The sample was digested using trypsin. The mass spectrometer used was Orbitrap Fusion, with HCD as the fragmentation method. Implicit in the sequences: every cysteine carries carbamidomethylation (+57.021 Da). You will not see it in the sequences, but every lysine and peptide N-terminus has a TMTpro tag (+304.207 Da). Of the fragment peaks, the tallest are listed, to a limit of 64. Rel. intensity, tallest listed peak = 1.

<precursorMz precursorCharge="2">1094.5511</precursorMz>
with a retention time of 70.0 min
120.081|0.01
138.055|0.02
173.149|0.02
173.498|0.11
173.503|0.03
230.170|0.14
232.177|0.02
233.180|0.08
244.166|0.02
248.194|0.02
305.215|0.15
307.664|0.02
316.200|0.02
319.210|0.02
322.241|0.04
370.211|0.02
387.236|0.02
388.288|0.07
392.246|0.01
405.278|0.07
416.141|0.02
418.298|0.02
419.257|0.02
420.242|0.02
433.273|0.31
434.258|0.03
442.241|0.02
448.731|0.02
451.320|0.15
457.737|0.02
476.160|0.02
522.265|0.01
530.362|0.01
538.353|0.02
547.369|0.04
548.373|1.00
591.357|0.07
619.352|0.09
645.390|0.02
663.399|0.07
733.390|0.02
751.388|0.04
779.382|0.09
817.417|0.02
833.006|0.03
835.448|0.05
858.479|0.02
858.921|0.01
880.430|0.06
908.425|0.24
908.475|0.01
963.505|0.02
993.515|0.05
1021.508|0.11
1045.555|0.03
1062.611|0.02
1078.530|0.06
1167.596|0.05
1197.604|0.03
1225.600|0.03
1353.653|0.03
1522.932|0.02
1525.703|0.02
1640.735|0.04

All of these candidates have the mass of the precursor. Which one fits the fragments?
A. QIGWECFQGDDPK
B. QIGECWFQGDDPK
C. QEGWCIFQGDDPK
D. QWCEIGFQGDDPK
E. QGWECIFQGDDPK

QWCEIGFQGDDPK, labeled D. Matched ions (b and y): 11 for A, 11 for B, 11 for C, 16 for D and 11 for E.

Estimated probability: 99%
Fragment matches:
mz,ion
451.32,y1
548.37,y2
663.40,y3
835.45,y5
963.51,y6
1167.60,y8
433.27,b1
619.35,b2
779.38,b3
908.43,b4
1021.51,b5
1078.53,b6
1225.60,b7
1353.65,b8
1525.70,b10
1640.74,b11
530.36,y2-H2O
645.39,y3-H2O
405.28,a1
591.36,a2
751.39,a3
880.43,a4
993.52,a5
1197.60,a7
416.14,QGDD internal
476.16,WCE internal
120.08,Imm-F
305.22,cleaved tag